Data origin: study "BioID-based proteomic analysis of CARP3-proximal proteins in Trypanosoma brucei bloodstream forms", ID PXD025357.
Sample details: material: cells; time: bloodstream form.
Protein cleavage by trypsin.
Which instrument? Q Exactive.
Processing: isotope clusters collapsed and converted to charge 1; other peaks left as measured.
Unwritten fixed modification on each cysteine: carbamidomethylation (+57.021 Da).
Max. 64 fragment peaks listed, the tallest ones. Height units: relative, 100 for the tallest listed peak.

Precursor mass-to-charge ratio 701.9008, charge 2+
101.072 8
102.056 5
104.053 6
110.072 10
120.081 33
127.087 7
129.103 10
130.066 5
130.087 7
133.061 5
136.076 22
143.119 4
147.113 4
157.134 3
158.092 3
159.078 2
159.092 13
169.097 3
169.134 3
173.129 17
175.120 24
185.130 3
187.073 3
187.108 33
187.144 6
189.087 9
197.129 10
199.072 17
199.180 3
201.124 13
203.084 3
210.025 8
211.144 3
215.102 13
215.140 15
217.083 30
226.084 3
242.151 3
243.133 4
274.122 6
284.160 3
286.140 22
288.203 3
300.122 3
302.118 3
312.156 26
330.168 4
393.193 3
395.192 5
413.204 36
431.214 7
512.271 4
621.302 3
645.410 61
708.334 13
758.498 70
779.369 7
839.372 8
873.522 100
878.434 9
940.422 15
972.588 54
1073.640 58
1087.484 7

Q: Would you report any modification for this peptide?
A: No, none.

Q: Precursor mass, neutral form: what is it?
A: Applying (m/z − 1.00728) × 2 yields 1401.787 Da.

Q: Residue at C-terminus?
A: Arginine [R].

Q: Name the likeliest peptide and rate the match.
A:
1. DTLTVDLPLFLR (firm)

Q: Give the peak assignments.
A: 175.120 -> y1 | 288.203 -> y2 | 645.410 -> y5 | 758.498 -> y6 | 873.522 -> y7 | 972.588 -> y8 | 1073.640 -> y9 | 217.083 -> b2 | 330.168 -> b3 | 431.214 -> b4 | 158.092 -> y1-NH3 | 199.072 -> b2-H2O | 312.156 -> b3-H2O | 413.204 -> b4-H2O | 512.271 -> b5-H2O | 189.087 -> a2 | 173.129 -> internal TV-CO | 187.108 -> internal VD-CO | 187.144 -> internal TL-CO | 197.129 -> internal TL-H2O | 201.124 -> internal TV | 211.144 -> internal LP | 215.102 -> internal VD | 215.140 -> internal TL | 120.081 -> imm F

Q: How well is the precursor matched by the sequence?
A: Theoretical m/z 701.9007; mass error +0.2 ppm.

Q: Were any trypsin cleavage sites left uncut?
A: Zero.